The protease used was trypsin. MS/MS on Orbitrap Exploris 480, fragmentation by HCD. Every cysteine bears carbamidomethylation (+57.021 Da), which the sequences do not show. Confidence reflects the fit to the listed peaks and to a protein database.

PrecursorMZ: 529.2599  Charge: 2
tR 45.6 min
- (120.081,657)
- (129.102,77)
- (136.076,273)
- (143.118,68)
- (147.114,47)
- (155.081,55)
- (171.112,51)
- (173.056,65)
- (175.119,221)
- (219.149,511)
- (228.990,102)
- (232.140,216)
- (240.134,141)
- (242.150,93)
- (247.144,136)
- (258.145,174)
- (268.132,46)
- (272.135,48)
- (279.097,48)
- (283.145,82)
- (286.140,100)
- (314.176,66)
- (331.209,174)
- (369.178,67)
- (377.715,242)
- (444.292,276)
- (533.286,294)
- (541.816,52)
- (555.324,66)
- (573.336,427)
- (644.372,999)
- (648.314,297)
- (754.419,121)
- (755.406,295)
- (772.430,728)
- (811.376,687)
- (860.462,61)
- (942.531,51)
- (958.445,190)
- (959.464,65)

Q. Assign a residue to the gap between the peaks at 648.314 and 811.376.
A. The residue mass of tyrosine (Y) is 163.063, which matches the gap of 163.062.

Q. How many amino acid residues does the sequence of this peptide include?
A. Residue count: 8.

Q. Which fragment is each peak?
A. y1 = 175.119, y4 = 533.286, y5 = 648.314, y6 = 811.376, y7 = 958.445, b2 = 247.144, y2-NH3 = 272.135, a2 = 219.149, F immonium = 120.081, Y immonium = 136.076

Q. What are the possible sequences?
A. {"VFYDMINR": "firm, 99%"}

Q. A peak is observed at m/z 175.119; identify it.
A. The signal at m/z 175.119 is annotated y1: the last residue (R), charge 1+.

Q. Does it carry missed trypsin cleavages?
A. None.

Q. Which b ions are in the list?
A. b2.